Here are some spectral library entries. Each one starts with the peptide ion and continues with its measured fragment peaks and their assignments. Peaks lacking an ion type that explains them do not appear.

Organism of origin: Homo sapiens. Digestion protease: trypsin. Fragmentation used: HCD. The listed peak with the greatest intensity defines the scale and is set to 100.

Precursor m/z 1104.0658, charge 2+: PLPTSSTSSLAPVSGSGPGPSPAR
183.150,5.1 "a2";199.108,2.0 "internal PT";211.144,7.2 "b2";268.129,6.1 "internal PTS-H2O";286.140,3.8 "internal PTS";
343.209,5.2 "y3";409.246,3.7 "b4";474.220,1.8 "internal PTSST";527.299,1.6 "y5";561.253,3.0 "internal PTSSTS";
565.299,3.3 "b6-H2O";583.309,3.3 "b6";666.342,1.6 "b7-H2O";681.362,6.4 "y7";684.355,1.6 "b7";
738.389,6.4 "y8";753.374,2.9 "b8-H2O";825.422,3.2 "y9";858.430,2.6 "b9";882.439,6.7 "y10";
953.489,5.6 "b10-H2O";969.478,14.7 "y11";971.503,5.4 "b10";990.000,5.1 "y22-H2O(2+)";999.000,31.9 "y22(2+)";
1014.542,3.3 "a11";1024.528,6.0 "b11-H2O";1042.547,13.9 "b11";1095.055,3.6 "prec-H2O(2+)";1165.596,100.0 "y13";
1236.632,46.9 "y14";1349.713,11.4 "y15";1436.748,11.8 "y16";1523.772,11.7 "y17";1624.817,9.6 "y18";
1711.842,6.1 "y19";1798.896,3.5 "y20";1996.993,3.3 "y22"
Confidence in the match: confident, 99%

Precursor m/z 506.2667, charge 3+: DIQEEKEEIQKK
129.102,15.6 "y1-H2O";130.086,3.8 "y1-NH3";147.113,7.6 "y1";201.123,100.0 "a2";229.118,11.5 "b2";
240.098,1.2 "internal QE-H2O";242.150,2.2 "internal IQ";258.109,2.4 "internal QE";275.207,6.5 "y2";357.176,2.3 "b3";
385.257,2.1 "y3-H2O";403.267,3.6 "y3";451.773,3.7 "y7(2+)";500.592,1.3 "prec-NH3(3+)";516.288,4.0 "y8(2+)";
516.355,4.1 "y4";516.792,4.1 "y8(2+)+i";571.806,15.1 "y9-H2O(2+)";580.812,13.5 "y9(2+)";635.836,30.8 "y10-H2O(2+)";
636.331,65.1 "y10-NH3(2+)";644.841,29.2 "y10(2+)";774.444,5.0 "y6";872.396,1.3 "b7";902.532,2.7 "y7";
1031.573,3.0 "y8"
Confidence in the match: confident, 99%

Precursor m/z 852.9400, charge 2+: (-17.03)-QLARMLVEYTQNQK
129.102,27.1 "y1-H2O";130.086,13.1 "y1-NH3";136.076,20.1 "imm Y";147.113,22.5 "y1";230.113,9.2 "internal TQ";
243.109,17.9 "internal QN";257.160,16.9 "y2-H2O";258.145,39.2 "y2-NH3";275.172,19.4 "y2";372.187,25.0 "y3-NH3";
389.214,48.9 "y3";435.236,10.4 "b4-NH3";452.263,9.7 "b4";499.264,7.1 "y4-H2O";500.246,15.1 "y4-NH3";
517.275,13.8 "y4";566.275,17.8 "b5-NH3";583.300,7.8 "b5";585.802,7.5 "b10-H2O(2+)";594.809,8.2 "b10(2+)";
618.323,28.9 "y5";696.387,30.1 "b6";779.886,17.3 "b13(2+)";781.381,21.7 "y6";795.453,85.2 "b7";
844.424,95.0 "prec-NH3(2+)";893.403,7.2 "y7-NH3";896.502,8.1 "a8";910.424,26.4 "y7";924.496,100.0 "b8";
1009.497,12.6 "y8";1059.559,12.6 "a9";1087.560,69.2 "b9";1160.618,13.1 "a10";1170.593,13.9 "b10-H2O";
1188.608,46.5 "b10";1288.665,21.2 "a11";1316.664,60.9 "b11";1402.719,7.7 "a12";1430.710,52.2 "b12";
1530.777,11.2 "a13";1558.778,21.7 "b13"
Confidence in the match: confident, 99%